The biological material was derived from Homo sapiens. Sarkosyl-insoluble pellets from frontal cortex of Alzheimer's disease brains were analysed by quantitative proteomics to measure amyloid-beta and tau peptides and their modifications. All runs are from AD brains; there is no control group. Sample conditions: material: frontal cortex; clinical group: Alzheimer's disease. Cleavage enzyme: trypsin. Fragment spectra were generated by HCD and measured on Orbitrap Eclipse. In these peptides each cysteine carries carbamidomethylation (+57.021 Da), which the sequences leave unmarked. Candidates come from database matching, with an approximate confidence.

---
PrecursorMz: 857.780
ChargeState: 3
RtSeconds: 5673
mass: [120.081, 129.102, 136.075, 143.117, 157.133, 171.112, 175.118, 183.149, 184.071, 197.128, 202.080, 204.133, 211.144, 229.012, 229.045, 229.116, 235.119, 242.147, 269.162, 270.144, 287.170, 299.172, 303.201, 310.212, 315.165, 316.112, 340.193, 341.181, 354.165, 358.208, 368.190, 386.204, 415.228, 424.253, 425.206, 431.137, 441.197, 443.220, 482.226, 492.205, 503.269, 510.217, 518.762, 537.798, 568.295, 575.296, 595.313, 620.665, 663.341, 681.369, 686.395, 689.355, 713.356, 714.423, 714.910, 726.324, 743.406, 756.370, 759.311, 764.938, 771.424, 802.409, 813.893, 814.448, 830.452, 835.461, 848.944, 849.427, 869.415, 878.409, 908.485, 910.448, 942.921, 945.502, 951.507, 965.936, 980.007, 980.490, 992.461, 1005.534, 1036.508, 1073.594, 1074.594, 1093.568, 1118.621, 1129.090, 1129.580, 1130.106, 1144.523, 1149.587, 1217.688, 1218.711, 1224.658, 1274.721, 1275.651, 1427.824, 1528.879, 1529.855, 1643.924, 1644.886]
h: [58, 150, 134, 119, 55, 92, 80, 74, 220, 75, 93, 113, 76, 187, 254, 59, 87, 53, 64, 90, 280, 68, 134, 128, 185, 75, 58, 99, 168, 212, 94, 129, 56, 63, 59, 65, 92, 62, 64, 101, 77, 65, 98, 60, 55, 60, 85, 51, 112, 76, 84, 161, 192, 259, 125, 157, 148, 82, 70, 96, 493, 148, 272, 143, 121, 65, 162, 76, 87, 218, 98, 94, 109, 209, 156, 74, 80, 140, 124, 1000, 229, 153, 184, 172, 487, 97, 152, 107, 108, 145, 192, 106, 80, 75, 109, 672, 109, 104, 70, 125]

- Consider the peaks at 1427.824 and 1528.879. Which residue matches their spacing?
  gap=101.055; residue=threonine (T); residue mass=101.048

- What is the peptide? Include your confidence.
  GSGLAGGLDEADTPLVLPHPELEVGK, 99%

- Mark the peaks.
  204.13 (y2); 303.20 (y3); 771.42 (y7); 908.49 (y8); 1005.53 (y9); 503.27 (y9 2+); 1118.62 (y10); 1217.69 (y11); 1427.82 (y13); 714.42 (y13 2+); 1528.88 (y14); 764.94 (y14 2+); 1643.92 (y15); 980.01 (y18 2+); 1093.57 (y21 2+); 1129.09 (y22 2+); 202.08 (b3); 315.17 (b4); 386.20 (b5); 443.22 (b6); 1144.52 (b13); 129.10 (y1-H2O); 184.07 (b3-H2O); 368.19 (b5-H2O); 425.21 (b6-H2O); 595.31 (b8-H2O); 287.17 (a4); 358.21 (a5); 415.23 (a6); 299.17 (int. GLAG); 310.21 (int. PLV); 316.11 (int. DEA); 431.14 (int. DEAD); 568.30 (int. PELEV)